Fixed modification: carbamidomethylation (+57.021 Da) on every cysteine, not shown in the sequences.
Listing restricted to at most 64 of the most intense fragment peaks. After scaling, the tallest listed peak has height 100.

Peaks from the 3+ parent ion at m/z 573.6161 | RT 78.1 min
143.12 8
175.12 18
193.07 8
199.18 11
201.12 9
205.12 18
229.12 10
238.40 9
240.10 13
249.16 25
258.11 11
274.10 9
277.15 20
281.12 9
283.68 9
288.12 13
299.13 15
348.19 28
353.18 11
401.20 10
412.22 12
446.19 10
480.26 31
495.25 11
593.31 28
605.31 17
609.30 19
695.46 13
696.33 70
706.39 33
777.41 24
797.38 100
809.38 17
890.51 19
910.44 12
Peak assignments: 175.12: y1, 480.26: y4, 609.30: y5, 696.33: y6, 797.38: y7, 277.15: b2, 348.19: b3, 809.38: b7, 249.16: a2, 281.12: internal-PSN-H2O, 288.12: internal-ETG, 299.13: internal-PSN
Candidate peptides:
- IYAYPSNITSETGFR: secure
PTMs: none
Molecular formula: C78H115N19O25
Precursor mass error: -2.7 ppm
Share of listed intensity explained: 54%
Bonds covered: 8 of 14
Protein match: Transmembrane protein 192 (TMEM192, Q8IY95)
Organism: Homo sapiens

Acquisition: organism=Homo sapiens. Sample conditions: material: retinal pigment epithelium, organelle-enriched fraction; clinical group: no AMD (Minnesota Grading System stage 1). Proteolytic enzyme: trypsin. Spectra from Orbitrap Fusion Lumos.